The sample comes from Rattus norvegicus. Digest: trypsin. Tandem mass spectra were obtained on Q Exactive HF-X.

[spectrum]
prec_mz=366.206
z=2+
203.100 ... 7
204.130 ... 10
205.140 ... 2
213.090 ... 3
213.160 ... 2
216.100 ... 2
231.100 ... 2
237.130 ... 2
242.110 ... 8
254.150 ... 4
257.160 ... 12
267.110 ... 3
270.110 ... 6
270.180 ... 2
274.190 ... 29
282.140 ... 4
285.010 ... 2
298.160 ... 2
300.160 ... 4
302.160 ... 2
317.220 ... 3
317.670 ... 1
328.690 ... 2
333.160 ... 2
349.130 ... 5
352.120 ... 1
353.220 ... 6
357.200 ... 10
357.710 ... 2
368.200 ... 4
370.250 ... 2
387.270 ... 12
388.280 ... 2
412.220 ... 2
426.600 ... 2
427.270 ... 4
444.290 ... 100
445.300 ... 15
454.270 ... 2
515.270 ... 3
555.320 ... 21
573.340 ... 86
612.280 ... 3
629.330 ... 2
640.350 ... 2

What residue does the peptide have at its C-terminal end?
Arginine, written R.

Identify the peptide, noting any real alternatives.
GTEGLVR (0.98)

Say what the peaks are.
* 213.160 = internal-LV
* 257.160 = y(2)-NH3
* 270.110 = b(3)-H2O
* 270.180 = internal-GLV
* 274.190 = y(2)
* 328.690 = y(6)-H2O 2+
* 357.200 = parent-H2O 2+
* 370.250 = y(3)-NH3
* 387.270 = y(3)
* 427.270 = y(4)-NH3
* 444.290 = y(4)
* 555.320 = y(5)-H2O
* 573.340 = y(5)

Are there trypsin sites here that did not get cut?
No missed sites.

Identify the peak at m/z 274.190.
The ion at m/z 274.190 is y(2), corresponding to the last 2 residues (VR), charge 1+.

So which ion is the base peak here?
m/z 444.290 is assigned as y(4), that is, the last 4 residues (GLVR), charge 1+.

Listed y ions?
y2, y3, y4 and y5.